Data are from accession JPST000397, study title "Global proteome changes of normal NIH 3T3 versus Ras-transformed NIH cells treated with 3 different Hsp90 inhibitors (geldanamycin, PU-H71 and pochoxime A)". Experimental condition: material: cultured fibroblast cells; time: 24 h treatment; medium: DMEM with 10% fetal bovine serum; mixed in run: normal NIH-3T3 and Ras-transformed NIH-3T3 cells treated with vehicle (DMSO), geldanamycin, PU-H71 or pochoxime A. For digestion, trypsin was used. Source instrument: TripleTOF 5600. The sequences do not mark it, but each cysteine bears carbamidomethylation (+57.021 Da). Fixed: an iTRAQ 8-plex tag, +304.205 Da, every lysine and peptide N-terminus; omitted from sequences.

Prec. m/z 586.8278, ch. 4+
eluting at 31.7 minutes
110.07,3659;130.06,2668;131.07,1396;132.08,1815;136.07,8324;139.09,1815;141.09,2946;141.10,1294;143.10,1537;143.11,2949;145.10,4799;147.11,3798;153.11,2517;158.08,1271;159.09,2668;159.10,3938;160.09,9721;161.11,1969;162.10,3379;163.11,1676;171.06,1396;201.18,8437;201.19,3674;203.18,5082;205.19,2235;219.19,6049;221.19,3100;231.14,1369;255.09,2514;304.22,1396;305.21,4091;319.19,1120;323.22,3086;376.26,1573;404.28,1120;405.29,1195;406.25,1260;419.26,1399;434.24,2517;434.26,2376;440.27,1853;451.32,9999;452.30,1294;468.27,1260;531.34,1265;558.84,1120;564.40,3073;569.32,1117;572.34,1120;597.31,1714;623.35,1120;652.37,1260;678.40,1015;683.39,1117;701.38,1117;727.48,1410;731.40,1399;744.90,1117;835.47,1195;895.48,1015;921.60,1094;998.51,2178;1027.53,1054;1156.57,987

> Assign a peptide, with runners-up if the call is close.
EYSKEGWEYLK [very high, 99%]

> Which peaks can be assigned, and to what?
- Imm-Y, 136.07
- Imm-W, 159.09
- b1, 434.26
- y1, 451.32
- b4^2+, 558.84
- y2, 564.40
- a2, 569.32
- b2, 597.31
- b5^2+, 623.35
- y3, 727.48
- b7^2+, 744.90

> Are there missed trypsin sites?
Number missed: 1, directly after K4.